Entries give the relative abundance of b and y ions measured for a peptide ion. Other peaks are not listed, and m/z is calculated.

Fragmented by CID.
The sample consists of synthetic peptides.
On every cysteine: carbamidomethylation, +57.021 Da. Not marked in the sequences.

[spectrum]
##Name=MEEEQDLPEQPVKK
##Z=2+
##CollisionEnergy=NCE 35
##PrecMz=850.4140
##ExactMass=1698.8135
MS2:
1553.715   0.01 [b13]
1439.738   0.02 [y12]
1425.620   0.02 [b12]
1310.695   0.04 [y11]
1229.499   0.08 [b10]
1181.652   0.10 [y10]
1101.440   0.03 [b9]
1053.594   0.18 [y9]
938.567   0.43 [y8]
875.345   0.15 [b7]
825.483   1.00 [y7]
784.894   0.04 [y13(2+)]
762.261   0.24 [b6]
728.430   0.05 [y6]
720.372   0.20 [y12(2+)]
655.851   0.06 [y11(2+)]
647.234   0.08 [b5]
599.388   0.07 [y5]
591.330   0.02 [y10(2+)]
519.176   0.06 [b4]
471.329   0.23 [y4]
469.787   0.01 [y8(2+)]
390.133   0.05 [b3]
374.276   0.01 [y3]
275.208   0.02 [y2]
261.090   0.02 [b2]

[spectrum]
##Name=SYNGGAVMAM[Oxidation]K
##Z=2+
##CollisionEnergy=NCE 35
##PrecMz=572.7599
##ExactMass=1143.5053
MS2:
998.407   0.23 [b10]
894.417   1.00 [y9]
851.372   0.07 [b9]
780.334   0.60 [b8]
723.353   0.27 [y7]
666.331   0.13 [y6]
649.294   0.10 [b7]
595.294   0.40 [y5]
550.226   0.30 [b6]
529.244   0.17 [y10(2+)]
496.226   0.60 [y4]
479.188   0.07 [b5]
447.712   0.33 [y9(2+)]
422.167   0.07 [b4]
365.146   0.27 [b3]
294.148   0.10 [y2]
251.103   0.27 [b2]

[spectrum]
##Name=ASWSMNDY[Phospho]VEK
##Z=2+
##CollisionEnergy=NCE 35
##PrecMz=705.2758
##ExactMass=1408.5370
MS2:
1263.439   0.09 [b10]
1251.475   0.02 [y9]
1134.396   0.05 [b9]
1065.396   0.64 [y8]
1035.328   0.03 [b8]
978.364   0.33 [y7]
847.323   0.43 [y6]
792.298   0.04 [b7]
733.280   0.11 [y5]
677.271   0.16 [b6]
669.757   0.11 [y10(2+)]
626.241   1.00 [y9(2+)]
618.253   0.13 [y4]
563.228   0.05 [b5]
533.202   0.02 [y8(2+)]
489.686   0.02 [y7(2+)]
432.188   0.05 [b4]
424.165   0.05 [y6(2+)]
375.224   0.04 [y3]
345.156   0.03 [b3]
276.155   0.06 [y2]

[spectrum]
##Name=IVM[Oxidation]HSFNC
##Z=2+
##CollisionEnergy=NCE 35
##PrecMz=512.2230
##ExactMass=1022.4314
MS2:
845.397   0.40 [b7]
811.286   1.00 [y6]
731.354   0.20 [b6]
406.147   0.80 [y6(2+)]
293.091   0.20 [y2]
179.048   0.20 [y1]

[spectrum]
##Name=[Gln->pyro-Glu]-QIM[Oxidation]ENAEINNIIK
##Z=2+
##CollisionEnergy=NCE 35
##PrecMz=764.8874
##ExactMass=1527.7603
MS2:
1382.662   0.32 [b12]
1269.578   0.47 [b11]
1157.616   0.17 [y10]
1156.494   0.10 [b10]
1042.451   0.05 [b9]
1028.573   0.19 [y9]
928.408   0.49 [b8]
914.531   0.38 [y8]
843.493   0.67 [y7]
815.324   0.52 [b7]
714.451   0.71 [y6]
709.371   0.08 [y12(2+)]
686.281   0.89 [b6]
652.829   0.21 [y11(2+)]
615.244   0.22 [b5]
601.367   1.00 [y5]
579.312   0.04 [y10(2+)]
501.201   0.15 [b4]
487.324   0.32 [y4]
457.769   0.02 [y8(2+)]
373.281   0.16 [y3]
372.159   0.25 [b3]
357.729   0.03 [y6(2+)]
260.197   0.15 [y2]